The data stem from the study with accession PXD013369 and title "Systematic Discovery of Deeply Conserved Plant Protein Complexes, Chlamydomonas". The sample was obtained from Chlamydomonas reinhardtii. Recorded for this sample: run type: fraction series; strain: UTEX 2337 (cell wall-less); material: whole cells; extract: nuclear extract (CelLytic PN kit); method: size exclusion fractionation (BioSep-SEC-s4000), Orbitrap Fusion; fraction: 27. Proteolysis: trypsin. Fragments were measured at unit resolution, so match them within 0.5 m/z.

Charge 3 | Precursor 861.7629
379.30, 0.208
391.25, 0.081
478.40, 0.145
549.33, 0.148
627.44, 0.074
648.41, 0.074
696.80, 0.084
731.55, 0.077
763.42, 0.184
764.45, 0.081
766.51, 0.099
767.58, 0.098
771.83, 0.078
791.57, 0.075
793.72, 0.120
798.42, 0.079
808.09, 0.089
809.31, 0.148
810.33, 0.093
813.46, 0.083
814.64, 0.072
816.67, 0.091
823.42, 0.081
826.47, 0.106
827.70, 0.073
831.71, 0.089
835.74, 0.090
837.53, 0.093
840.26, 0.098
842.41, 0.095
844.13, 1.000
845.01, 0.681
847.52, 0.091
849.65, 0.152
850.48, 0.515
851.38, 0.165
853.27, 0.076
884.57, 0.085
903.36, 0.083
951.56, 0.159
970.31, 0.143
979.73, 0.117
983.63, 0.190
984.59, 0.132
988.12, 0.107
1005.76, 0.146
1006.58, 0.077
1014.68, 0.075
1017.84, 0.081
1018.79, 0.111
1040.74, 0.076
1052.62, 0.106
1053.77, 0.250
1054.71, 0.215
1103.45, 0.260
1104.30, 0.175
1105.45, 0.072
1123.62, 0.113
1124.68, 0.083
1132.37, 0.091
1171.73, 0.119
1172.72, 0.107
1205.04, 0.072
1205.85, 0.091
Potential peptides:
  LESLLAGEAVGMSMAATTSDVAVGFR | very high, 99%
Modifications: none | Molecular formula: C110H183N29O38S2 | Theoretical neutral mass: 2582.2720 Da | Error: -2.0 ppm | Matched intensity: 38% | Protein: Uncharacterized protein (CHLRE_17g712300v5, A0A2K3CPR2) | Organism: Chlamydomonas reinhardtii | Order not fixed by the main ion series: L1-L5, G7-E8, M12-A15, G24-F25
Explained peaks:
| m/z | ion |
|---|---|
| 850.48 | y8 |
| 1103.45 | b23^2 |
| 1053.77 | b22^2 |
| 379.30 | y3 |
| 983.63 | b10 |
| 763.42 | y7 |
| 851.38 | y8 13C |
| 951.56 | y9 |
| 549.33 | y5 |
| 478.40 | y4 |
| 984.59 | b10 13C |
| 1123.62 | y11 |
| 1052.62 | y10 |
| 766.51 | b16^2 |
| 808.09 | b17-H2O^2 |
| 884.57 | b9 |
| 813.46 | b8 |
| 1124.68 | y11 13C |
| 764.45 | y7 13C |
| 1040.74 | b11 |
| 1014.68 | y21^2 |
| 627.44 | b6 |
| 648.41 | y6 |
| 1205.04 | b25^2 |